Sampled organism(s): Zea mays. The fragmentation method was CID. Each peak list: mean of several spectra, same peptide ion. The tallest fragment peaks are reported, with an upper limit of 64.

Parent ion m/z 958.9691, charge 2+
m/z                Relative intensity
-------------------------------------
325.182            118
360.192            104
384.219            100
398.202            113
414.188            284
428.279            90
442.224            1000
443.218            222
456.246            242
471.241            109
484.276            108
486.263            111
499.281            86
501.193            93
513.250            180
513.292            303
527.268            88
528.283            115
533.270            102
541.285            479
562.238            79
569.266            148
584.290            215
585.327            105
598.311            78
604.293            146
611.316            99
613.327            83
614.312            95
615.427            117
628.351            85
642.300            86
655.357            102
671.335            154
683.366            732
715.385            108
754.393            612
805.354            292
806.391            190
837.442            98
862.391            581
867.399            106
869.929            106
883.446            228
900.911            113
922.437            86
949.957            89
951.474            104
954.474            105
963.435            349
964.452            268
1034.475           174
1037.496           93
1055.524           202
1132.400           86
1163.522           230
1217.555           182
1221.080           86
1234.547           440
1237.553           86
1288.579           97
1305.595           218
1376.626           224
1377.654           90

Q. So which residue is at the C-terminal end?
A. It is arginine (R).

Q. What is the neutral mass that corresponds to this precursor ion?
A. 1915.924 Da, found by subtracting 1.00728 from the m/z and multiplying the difference by 2.

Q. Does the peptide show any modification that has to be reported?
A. No, none to report.

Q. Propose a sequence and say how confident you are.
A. GVDAVVAAAEATGSNATDAAR, 99%

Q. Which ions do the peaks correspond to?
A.
mz,ion
533.270,y5
604.293,y6
805.354,y8
862.391,y9
963.435,y10
1034.475,y11
1163.522,y12
1234.547,y13
1305.595,y14
1376.626,y15
442.224,b5
541.285,b6
683.366,b8
754.393,b9
883.446,b10
954.474,b11
1055.524,b12
1288.579,y14-17
1037.496,b12-18
513.292,a6
949.957,prec-18(2+)
964.452,y10+i

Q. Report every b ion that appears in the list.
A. b5, b6, b8, b9, b10, b11 and b12.

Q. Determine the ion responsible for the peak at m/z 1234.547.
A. The signal at m/z 1234.547 corresponds to y13, namely the last 13 residues (AEATGSNATDAAR), charge 1+.

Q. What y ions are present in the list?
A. y5, y6, y8, y9, y10, y11, y12, y13, y14 and y15.